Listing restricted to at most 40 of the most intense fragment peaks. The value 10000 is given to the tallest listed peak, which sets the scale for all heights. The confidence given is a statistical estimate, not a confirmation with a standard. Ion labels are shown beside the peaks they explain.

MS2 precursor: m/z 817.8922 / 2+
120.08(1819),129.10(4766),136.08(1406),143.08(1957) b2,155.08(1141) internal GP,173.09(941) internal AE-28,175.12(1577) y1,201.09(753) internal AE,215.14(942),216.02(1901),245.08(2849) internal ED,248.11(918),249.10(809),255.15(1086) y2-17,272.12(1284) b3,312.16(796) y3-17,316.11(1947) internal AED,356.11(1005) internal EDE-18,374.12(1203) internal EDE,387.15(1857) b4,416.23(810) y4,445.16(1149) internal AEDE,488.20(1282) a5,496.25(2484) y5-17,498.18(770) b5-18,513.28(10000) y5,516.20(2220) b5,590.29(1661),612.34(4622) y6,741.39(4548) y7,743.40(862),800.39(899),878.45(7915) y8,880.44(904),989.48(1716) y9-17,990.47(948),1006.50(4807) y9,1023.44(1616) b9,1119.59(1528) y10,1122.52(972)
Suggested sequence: AAEDEIQHEVPSGPR
ID confidence: very strong
PTMs: none
Chemical formula: C68H107N21O26
Monoisotopic mass: 1633.7696 Da
Residues the ladder does not order: S12-P14

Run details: Recorded for this sample: material: conidial surface peptides (trypsin shaving); medium: potato dextrose agar. Proteolytic enzyme: trypsin. Note that the instrument was Q Exactive HF.